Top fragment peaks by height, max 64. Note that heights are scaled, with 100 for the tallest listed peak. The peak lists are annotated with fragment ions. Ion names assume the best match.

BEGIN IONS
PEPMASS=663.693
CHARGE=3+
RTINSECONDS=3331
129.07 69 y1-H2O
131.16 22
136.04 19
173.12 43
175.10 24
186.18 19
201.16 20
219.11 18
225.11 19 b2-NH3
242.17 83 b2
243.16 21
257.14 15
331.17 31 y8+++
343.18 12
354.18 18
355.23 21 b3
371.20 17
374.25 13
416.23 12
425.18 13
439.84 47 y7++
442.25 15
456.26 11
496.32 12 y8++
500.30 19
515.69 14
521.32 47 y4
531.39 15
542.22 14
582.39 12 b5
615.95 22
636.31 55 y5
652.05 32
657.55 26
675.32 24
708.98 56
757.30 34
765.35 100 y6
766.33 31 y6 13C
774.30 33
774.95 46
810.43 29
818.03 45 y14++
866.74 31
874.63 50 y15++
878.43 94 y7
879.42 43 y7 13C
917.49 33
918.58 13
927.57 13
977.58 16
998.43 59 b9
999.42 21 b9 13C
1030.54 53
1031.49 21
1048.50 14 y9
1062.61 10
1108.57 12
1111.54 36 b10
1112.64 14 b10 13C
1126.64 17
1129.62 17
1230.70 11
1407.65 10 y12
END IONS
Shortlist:
- LQIKVN[Deamidated]DEGIIEDARFK, 90%
Modifications: deamidation on N6
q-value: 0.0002

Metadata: Peptides were produced with trypsin as the protease. Acquisition: HCD on Orbitrap Fusion. Fragment tolerance: 0.5 m/z.